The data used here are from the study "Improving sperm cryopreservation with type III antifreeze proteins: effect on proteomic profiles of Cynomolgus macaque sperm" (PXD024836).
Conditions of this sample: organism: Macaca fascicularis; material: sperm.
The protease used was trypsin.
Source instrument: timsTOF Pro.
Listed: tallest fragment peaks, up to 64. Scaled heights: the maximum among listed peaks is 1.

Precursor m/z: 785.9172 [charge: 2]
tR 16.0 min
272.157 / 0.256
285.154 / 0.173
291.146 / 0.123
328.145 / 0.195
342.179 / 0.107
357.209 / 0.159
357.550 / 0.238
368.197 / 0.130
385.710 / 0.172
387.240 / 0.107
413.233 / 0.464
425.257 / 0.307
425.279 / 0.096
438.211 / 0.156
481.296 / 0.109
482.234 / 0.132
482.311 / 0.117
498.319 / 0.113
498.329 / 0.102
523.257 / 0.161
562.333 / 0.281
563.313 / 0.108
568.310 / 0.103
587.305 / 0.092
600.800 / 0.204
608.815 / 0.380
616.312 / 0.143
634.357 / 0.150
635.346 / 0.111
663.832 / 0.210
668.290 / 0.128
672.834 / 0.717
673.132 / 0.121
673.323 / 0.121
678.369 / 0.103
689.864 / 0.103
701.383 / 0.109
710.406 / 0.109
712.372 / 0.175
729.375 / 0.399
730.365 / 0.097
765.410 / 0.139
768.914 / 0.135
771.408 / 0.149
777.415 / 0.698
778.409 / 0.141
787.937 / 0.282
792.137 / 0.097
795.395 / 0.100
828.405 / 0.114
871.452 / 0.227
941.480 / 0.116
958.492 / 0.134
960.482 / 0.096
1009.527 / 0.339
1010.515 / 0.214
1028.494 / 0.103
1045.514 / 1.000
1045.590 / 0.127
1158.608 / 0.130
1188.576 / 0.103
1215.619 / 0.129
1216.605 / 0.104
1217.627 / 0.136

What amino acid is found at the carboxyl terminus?
Arginine (R)

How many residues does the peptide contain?
A total of 14 residues.

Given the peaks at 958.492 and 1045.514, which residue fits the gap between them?
Gap 87.022: serine (S), residue mass 87.032.

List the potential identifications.
LLEGISSTHAHHLR
How sure: very high, 99%
Close rivals: none found

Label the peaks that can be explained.
m/z 1045.51: y9
m/z 672.83: y12^2
m/z 777.42: precursor-NH3^2
m/z 413.23: b4
m/z 729.38: y13^2
m/z 1009.53: b10
m/z 425.26: y3
m/z 871.45: y7
m/z 663.83: y12-H2O^2
m/z 523.26: y9^2
m/z 958.49: y8
m/z 1158.61: y10
m/z 1215.62: y11
m/z 689.86: b13-H2O^2
m/z 1028.49: y9-NH3

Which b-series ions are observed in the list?
b4 and b10.